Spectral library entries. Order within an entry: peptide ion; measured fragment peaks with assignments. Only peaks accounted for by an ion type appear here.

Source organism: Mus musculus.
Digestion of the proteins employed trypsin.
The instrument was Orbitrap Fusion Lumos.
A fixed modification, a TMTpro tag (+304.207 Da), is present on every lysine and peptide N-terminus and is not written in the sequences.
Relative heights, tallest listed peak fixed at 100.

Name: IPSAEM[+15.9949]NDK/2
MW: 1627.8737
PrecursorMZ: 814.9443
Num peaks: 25
238.118 2 int(PSA-H2O)
256.130 1 int(PSA)
305.214 39 intact tag
385.171 4 int(PSAE)
390.303 55 a1
418.298 100 b1
451.319 25 y1
566.347 6 y2
602.384 3 b3
673.416 3 b4
680.388 8 y3
763.425 10 y4-CH4SO
802.461 6 b5
806.429 3 p-NH3++
827.423 4 y4
885.497 1 b6-CH4SO
892.466 5 y5-CH4SO
956.467 1 y5
963.502 4 y6-CH4SO
1027.504 2 y6
1050.534 3 y7-CH4SO
1147.589 65 y8-CH4SO
1178.569 1 b8
1193.573 2 y8-H2O
1211.586 25 y8
Confidence in the match: 99%

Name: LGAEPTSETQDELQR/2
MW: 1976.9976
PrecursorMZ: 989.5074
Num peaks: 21
112.087 6 imm R-NH3
175.118 49 y1
199.107 6 int(PT)
286.151 16 y2-NH3
305.214 41 intact tag
390.303 39 a1
416.261 29 y3
418.298 78 b1
475.319 37 b2
518.361 10 a3
545.304 100 y4
546.358 48 b3
647.403 23 a4
660.331 11 y5
675.398 74 b4
788.396 9 y6
873.503 8 b6
889.438 21 y7
1089.566 8 b8
1303.611 58 y11
1560.716 11 y14
Confidence in the match: 99%

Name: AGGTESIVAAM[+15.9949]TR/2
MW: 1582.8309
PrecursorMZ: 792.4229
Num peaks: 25
158.092 12 y1-NH3
175.119 100 y1
259.140 24 y2-NH3
276.166 25 y2
305.214 45 intact tag
348.256 19 a1
376.251 39 b1
430.240 10 y4-CH4SO
433.273 15 b2
490.296 13 b3
600.347 12 y6-CH4SO
720.384 34 b5
783.423 12 p-H2O++
800.462 53 y8-CH4SO
807.417 57 b6
892.503 16 a7
902.491 21 b7-H2O
920.498 35 b7
929.504 14 y9-CH4SO
991.577 28 a8
1019.568 37 b8
1090.605 10 b9
1144.595 42 y12-CH4SO
1161.643 19 b10
1290.673 23 b11-H2O
Confidence in the match: 99%

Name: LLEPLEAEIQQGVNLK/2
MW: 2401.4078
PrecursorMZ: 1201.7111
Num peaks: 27
183.148 5 int(PL-CO)
211.143 8 int(PL)
305.214 29 intact tag
340.185 11 int(LEP)
390.303 16 a1
418.298 83 b1
451.319 61 y1
503.385 11 a2
531.381 60 b2
540.265 8 int(PLEAE)
564.403 26 y2
632.428 10 a3
660.424 100 b3
678.446 41 y3
757.477 7 b4
834.536 32 y5
870.559 9 b5
945.561 11 y6-NH3
999.599 17 b6
1070.641 13 b7
1073.627 13 y7-NH3
1090.648 10 y7
1199.677 21 b8
1203.742 9 y8
1312.764 12 b9
1568.871 8 b11
1742.982 10 y13
Confidence in the match: 99%